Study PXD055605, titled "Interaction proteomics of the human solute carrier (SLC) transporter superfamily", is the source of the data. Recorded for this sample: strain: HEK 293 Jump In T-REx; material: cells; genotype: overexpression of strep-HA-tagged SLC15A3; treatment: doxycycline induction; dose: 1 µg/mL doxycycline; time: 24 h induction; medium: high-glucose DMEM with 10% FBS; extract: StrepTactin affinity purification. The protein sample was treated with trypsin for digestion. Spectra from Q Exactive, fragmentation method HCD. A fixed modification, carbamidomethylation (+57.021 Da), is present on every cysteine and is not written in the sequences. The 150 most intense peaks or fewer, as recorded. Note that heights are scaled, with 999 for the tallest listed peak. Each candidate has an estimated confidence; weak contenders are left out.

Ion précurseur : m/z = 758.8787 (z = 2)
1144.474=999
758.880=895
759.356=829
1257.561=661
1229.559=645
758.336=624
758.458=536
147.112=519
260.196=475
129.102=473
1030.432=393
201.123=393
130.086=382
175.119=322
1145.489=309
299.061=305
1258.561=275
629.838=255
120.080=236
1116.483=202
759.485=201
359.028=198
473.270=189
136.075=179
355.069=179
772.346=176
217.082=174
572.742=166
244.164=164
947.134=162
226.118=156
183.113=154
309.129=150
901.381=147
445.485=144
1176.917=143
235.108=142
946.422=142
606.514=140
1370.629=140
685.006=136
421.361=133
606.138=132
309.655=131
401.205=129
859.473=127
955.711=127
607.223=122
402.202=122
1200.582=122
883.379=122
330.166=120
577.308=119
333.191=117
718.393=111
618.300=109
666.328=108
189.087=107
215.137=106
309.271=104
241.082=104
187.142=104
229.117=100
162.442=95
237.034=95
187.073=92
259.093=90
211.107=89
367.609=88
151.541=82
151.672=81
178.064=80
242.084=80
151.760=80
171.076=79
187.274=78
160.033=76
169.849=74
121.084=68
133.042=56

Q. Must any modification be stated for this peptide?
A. No modifications to list.

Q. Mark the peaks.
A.
ion	m/z
y1 +K	147.112
y2 +I	260.196
y10++	629.838
b2 +EE	259.093
b6	772.346
b7 +E	901.381
b8 +E	1030.432
b9 +N	1144.474
b9++	572.742
b10 +I	1257.561
b11 +I	1370.629
y1-H2O	129.102
y1-NH3	130.086
b2-H2O	241.082
b7-H2O	883.379
a9	1116.483
a10	1229.559
precursor++	758.880
b10 M+1	1258.561

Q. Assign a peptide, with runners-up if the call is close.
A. EEIRDEEENIIK, probability 0.99

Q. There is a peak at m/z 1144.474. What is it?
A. m/z 1144.474: b9, the first 9 residues (EEIRDEEEN), charge 1+.

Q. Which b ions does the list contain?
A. b2, b6, b7, b8, b9, b10 and b11.

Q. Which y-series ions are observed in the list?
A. y1, y2 and y10.

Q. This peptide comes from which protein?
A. DnaJ homolog subfamily C member 25 (DNAJC25, Q9H1X3), residues 212 to 223.